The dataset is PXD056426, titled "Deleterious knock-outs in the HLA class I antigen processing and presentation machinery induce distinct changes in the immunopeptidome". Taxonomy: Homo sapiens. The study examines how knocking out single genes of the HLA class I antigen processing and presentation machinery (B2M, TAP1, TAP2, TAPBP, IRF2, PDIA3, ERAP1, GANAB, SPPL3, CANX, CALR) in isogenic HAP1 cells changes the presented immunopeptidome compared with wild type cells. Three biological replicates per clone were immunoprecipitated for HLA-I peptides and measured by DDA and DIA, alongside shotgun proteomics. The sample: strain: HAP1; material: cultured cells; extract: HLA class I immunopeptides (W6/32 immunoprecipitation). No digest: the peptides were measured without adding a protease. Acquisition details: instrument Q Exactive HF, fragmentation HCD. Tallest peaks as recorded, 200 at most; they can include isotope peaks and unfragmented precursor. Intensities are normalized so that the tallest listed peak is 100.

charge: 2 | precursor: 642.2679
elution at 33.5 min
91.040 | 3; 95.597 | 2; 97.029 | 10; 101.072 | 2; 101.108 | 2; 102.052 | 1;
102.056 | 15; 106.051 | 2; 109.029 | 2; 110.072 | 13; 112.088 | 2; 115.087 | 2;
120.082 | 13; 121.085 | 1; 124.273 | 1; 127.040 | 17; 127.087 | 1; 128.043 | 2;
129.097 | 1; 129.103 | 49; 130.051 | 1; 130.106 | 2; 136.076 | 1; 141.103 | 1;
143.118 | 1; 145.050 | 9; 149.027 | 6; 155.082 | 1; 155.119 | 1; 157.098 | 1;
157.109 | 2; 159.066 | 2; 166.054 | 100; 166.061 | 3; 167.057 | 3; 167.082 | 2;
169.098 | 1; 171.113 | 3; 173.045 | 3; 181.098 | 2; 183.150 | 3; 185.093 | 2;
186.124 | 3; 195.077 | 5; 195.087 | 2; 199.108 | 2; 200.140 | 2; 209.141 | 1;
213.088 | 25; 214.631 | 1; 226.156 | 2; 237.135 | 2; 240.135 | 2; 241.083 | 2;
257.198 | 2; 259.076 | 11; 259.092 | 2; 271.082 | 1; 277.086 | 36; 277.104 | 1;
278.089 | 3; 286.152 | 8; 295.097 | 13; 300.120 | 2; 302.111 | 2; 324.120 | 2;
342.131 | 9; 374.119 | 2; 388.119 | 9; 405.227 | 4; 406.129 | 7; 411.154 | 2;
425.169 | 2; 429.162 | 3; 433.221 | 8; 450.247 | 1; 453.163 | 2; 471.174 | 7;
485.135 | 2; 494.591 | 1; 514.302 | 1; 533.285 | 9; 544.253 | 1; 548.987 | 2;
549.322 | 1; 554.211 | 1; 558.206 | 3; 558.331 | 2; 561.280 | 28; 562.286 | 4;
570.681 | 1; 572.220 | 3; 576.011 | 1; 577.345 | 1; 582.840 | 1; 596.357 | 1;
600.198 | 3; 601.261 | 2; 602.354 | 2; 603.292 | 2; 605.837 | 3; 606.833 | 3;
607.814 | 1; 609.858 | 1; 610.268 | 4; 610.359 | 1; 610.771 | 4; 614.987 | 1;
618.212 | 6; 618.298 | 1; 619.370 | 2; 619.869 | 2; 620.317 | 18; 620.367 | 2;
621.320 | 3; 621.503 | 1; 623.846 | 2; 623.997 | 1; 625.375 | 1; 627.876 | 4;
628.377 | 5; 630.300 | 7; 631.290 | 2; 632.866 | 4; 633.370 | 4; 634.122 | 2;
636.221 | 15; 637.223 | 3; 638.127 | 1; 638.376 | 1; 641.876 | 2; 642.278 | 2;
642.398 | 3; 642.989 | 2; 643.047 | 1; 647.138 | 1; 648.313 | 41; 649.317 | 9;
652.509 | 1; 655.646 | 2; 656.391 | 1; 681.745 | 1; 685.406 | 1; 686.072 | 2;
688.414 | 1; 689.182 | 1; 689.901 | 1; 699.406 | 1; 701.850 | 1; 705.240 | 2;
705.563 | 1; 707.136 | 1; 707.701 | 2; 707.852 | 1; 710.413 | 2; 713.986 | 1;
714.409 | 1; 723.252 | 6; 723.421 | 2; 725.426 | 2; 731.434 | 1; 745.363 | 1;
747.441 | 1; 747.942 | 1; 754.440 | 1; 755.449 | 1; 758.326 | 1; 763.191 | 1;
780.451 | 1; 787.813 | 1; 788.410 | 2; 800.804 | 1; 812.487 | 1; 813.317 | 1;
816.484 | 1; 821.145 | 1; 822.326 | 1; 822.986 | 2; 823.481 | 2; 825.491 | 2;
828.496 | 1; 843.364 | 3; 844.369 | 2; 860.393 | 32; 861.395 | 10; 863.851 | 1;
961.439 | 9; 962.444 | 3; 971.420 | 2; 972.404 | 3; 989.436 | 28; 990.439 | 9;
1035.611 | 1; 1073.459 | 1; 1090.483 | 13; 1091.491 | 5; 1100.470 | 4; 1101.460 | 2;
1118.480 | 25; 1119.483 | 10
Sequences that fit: {"REFQSPDEEM(+15.99)": 0.99}
Mods: oxidation on M10
Elemental formula: C52H78N14O22S
Error: +6.0 ppm
Backbone bonds with an ion: 8 of 9
From protein: Splicing factor 3B subunit 1 (SF3B1, O75533)
Position in protein: 775-784
Organism: Homo sapiens
Fragment ions:
- 101.072: immonium Q
- 102.056: immonium E
- 112.088: immonium R-NH3
- 120.082: immonium F
- 121.085: immonium F isotope
- 157.098: int(SP-CO)
- 166.054: y1
- 167.057: y1 isotope
- 167.082: int(SP-H2O)
- 185.093: int(SP)
- 213.088: int(PD)
- 241.083: int(EE-H2O)
- 259.092: int(EE)
- 277.086: y2-H2O
- 278.089: y2-H2O isotope
- 286.152: b2
- 295.097: y2
- 300.120: int(SPD)
- 324.120: int(PDE-H2O)
- 342.131: int(PDE)
- 374.119: int(DEE)
- 405.227: a3
- 406.129: y3-H2O
- 429.162: int(SPDE)
- 433.221: b3
- 471.174: int(PDEE)
- 533.285: a4
- 544.253: b4-NH3
- 561.280: b4
- 562.286: b4 isotope
- 572.220: y5-CH4SO
- 610.268: precursor-CH4SO++
- 610.771: precursor-CH4SO++ isotope
- 618.212: y5-H2O
- 620.317: a5
- 621.320: a5 isotope
- 630.300: b5-H2O
- 631.290: b5-NH3
- 636.221: y5
- 637.223: y5 isotope
- 648.313: b5
- 649.317: b5 isotope
- 705.240: y6-H2O
- 723.252: y6
- 745.363: b6
- 843.364: b7-NH3
- 844.369: b7-NH3 isotope
- 860.393: b7
- 861.395: b7 isotope
- 961.439: a8
- 962.444: a8 isotope
- 971.420: b8-H2O
- 972.404: b8-NH3
- 989.436: b8
- 990.439: b8 isotope
- 1090.483: a9
- 1091.491: a9 isotope
- 1100.470: b9-H2O
- 1101.460: b9-NH3
- 1118.480: b9
- 1119.483: b9 isotope